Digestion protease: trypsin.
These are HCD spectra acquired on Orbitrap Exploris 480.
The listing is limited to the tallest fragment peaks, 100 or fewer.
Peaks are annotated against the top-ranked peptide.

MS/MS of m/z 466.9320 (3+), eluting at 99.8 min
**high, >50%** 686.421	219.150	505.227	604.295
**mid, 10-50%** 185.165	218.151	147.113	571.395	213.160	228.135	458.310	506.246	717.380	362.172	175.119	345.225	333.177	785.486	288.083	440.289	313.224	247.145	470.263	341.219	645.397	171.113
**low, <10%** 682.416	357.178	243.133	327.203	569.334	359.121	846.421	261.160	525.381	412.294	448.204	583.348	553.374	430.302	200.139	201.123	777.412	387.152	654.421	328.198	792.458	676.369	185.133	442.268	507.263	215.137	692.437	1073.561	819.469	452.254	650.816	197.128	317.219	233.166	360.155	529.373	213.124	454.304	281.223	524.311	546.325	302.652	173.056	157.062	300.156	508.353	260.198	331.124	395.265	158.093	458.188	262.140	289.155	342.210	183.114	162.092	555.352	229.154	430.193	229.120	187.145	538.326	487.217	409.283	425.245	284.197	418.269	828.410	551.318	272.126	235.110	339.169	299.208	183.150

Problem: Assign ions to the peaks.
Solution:
147.113  y1
185.165  a2
200.139  y2-H2O
201.123  y2-NH3
213.160  b2
218.151  y2
228.135  internal-LGG
272.126  internal-VGD
288.083  internal-GDD
300.156  internal-GLE
302.652  y6++
327.203  internal-VLGG
333.177  y3
341.219  internal-LGGL
357.178  internal-GGLE
359.121  internal-GDDA
387.152  internal-VGDD
412.294  a5
430.193  y4-H2O
440.289  b5
448.204  y4
487.217  y5-H2O
505.227  y5
525.381  a6
553.374  b6
604.295  y6
654.421  a7
682.416  b7
717.380  y7
828.410  y8-H2O
846.421  y8
1073.561  y11

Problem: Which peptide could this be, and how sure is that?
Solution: LVLGGLEIVGDDAK [99%]
Likely co-fragmented peptide: FVDILGLR (2+, m/z 466.78): y1 175.119, b2 247.145, y3 345.225, b3 362.172, y4 458.310, y5 571.395, y6 686.421, y7 785.486